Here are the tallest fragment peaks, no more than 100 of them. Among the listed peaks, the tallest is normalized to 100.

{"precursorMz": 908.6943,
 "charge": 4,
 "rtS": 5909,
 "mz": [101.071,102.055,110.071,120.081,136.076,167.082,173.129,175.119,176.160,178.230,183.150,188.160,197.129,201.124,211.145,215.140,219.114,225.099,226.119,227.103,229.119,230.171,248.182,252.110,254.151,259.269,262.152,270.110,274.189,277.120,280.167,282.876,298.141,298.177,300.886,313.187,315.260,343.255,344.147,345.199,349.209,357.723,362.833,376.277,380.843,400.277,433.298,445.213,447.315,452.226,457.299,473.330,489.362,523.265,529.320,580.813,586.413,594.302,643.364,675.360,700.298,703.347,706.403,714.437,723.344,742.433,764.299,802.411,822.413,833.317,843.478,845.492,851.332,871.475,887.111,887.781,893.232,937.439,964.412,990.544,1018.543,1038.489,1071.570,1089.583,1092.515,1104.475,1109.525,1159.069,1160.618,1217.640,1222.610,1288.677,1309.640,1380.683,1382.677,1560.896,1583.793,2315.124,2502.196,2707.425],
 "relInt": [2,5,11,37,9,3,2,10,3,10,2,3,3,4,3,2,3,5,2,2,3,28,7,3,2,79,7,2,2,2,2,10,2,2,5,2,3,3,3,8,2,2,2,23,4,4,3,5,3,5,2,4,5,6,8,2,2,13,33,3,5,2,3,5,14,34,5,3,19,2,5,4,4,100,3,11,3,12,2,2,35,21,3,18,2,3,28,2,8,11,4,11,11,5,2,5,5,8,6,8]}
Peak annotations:
175.119,y1
452.226,y3
523.265,y4
594.302,y5
723.344,y6
822.413,y7
937.439,y8
1038.489,y9
1109.525,y10
1222.610,y11
1309.640,y12
1380.683,y13
400.277,b2
529.320,b3
643.364,b4
742.433,b5
871.475,b6
1018.543,b7
1089.583,b8
1160.618,b9
1217.640,b10
1288.677,b11
1071.570,b8-18
714.437,a5
843.478,a6
990.544,a7
173.129,int. SL-28
201.124,int. SL
219.114,int. FA
226.119,int. GAP
229.119,int. VE
277.120,int. EF
280.167,int. PSL-18
298.177,int. PSL
344.147,int. DVE
445.213,int. PSLM(+15.99)
102.055,Imm-E
120.081,Imm-F
136.076,Imm-Y
230.171,intact tag
Ranking:
* (+229.16)-GIENVEFAAGAPSLM(+15.99)M(+15.99)GDSLASIATDVEAANYR: 99%
Modified residues: a TMT 6/10/11-plex tag on the N-terminus, oxidation on M15 and oxidation on M16
Molecular formula: C152[13C]4H248N39[15N]O55S2
Error: +2.6 ppm
Matched intensity: 62%
Cleavages seen: 22 of 32
Protein: Malonate-semialdehyde dehydrogenase (iolA, P42412)
Taxon: Bacillus subtilis
Neutral mass: 3630.748 Da
Order not fixed by the main ion series: G1-I2, P12-L20, N31-Y32

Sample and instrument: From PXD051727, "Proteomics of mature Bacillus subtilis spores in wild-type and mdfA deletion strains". organism=Bacillus subtilis PY79. The digest was prepared with trypsin. Instrument: Orbitrap Fusion.